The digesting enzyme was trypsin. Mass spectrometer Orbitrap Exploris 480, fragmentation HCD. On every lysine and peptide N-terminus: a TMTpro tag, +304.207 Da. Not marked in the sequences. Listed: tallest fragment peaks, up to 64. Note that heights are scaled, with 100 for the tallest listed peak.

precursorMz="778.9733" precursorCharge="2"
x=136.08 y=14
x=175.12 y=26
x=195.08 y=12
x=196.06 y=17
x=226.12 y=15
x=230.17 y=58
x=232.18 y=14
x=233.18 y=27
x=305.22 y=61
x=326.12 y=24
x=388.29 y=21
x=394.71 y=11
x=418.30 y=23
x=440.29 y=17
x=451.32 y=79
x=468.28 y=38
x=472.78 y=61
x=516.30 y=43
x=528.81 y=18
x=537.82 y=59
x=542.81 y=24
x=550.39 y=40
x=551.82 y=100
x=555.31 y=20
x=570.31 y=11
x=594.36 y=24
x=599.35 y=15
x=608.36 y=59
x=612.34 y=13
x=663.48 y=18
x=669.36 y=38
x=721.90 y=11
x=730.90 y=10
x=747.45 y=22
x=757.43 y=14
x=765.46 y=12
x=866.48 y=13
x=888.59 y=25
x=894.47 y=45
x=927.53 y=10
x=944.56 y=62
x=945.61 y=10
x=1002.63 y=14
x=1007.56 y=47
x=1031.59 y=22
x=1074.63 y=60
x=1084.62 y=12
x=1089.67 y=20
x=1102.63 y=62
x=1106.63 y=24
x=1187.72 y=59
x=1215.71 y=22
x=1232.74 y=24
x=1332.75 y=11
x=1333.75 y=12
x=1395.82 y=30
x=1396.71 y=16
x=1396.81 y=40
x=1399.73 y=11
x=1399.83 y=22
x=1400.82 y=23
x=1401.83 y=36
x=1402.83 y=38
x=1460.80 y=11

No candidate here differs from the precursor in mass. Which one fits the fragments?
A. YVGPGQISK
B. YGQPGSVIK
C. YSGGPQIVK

Answer: C
Totals of matched b and y ions: 4 for A, 6 for B and 14 for C.

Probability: 0.99
Peak assignments: 451.32 y1, 305.22 intact tag, 1007.56 b7, 894.47 b6, 550.39 y2, 468.28 b1, 669.36 b4, 888.59 y5, 1106.63 b8, 1089.67 y8, 555.31 b2, 663.48 y3, 440.29 a1, 1002.63 y7, 136.08 Y immonium, 866.48 a6, 612.34 b3, 945.61 y6